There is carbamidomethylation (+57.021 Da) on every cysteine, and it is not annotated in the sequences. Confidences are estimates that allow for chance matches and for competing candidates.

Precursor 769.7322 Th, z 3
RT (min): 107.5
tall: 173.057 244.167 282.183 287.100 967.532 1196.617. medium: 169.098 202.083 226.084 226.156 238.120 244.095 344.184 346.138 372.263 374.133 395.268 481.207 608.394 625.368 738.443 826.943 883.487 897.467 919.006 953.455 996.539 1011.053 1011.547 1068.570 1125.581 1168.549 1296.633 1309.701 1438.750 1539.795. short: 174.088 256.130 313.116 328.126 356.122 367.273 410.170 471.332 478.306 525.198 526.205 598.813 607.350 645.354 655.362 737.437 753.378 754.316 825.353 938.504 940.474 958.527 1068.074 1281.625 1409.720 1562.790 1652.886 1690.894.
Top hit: (carb)-ENSPALLTELAEVCEHVKPK (85%)
Mods: carbamylation on the N-terminus | Theoretical neutral mass: 2306.1576 Da | Precursor mass error: +7.4 ppm | Order not shown by the fragments: P19-K20
Fragment assignments: internal PA 169.098, b1 173.057, internal NS-CO 174.088, internal NS 202.083, y2-H2O 226.156, internal SPA-H2O 238.120, y2 244.167, internal SPA 256.130, internal PAL 282.183, b2 287.100, internal LTE 344.184, a3 346.138, b3-H2O 356.122, y3 372.263, b3 374.133, internal PALL 395.268, y4 471.332, b5-NH3 525.198, y10²⁺ 598.813, y5 608.394, y17³⁺ 645.354, y11²⁺ 655.362, y6 737.437, y14²⁺ 826.943, y15²⁺ 883.487, y7 897.467, y16²⁺ 919.006, y17-H2O²⁺ 958.527, y17²⁺ 967.532, y8 996.539, y18²⁺ 1011.053, y18²⁺ isotope 1011.547, y19²⁺ 1068.074, y19²⁺ isotope 1068.570, y9 1125.581, y10 1196.617, y11 1309.701, y12 1438.750, y13 1539.795, y14 1652.886

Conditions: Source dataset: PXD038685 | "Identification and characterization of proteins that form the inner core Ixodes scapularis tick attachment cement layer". The study's record names Ixodes scapularis and Oryctolagus cuniculus. The sample: extract: urea protein extract, trypsin digest. Cleaved with trypsin. The mass spectrometer used for acquisition was Q Exactive HF.